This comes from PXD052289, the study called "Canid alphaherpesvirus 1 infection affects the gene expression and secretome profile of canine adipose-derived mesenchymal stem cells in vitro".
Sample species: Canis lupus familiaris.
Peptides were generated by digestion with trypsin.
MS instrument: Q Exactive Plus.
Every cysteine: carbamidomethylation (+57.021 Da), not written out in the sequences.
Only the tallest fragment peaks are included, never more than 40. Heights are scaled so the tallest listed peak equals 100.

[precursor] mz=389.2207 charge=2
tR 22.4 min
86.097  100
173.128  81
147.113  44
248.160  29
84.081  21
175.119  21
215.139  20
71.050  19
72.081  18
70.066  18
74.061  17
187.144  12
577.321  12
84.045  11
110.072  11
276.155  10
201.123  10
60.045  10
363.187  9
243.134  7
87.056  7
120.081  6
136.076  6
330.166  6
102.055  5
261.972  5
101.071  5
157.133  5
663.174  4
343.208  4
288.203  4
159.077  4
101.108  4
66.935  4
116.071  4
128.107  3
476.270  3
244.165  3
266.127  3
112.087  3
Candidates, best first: {"SLTLDTK": "95%"}
Monoisotopic mass: 776.4280 Da | Intensity explained: 67% | Cleavages seen: 5 of 6 | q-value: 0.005 | Protein: Leukotriene A(4) hydrolase (LTA4H, A0A8C0P7C5) | Location: 142-148 | Species: Canis lupus | Residues the ladder does not order: S1-L2
Peak labels: 147.113 y1 | 248.160 y2 | 363.187 y3 | 476.270 y4 | 577.321 y5 | 201.123 b2 | 60.045 a1 | 173.128 a2 | 187.144 LT-CO internal | 215.139 LT internal | 330.166 TLD internal | 74.061 immonium T | 84.081 immonium K-NH3 | 86.097 immonium L/I | 101.108 immonium K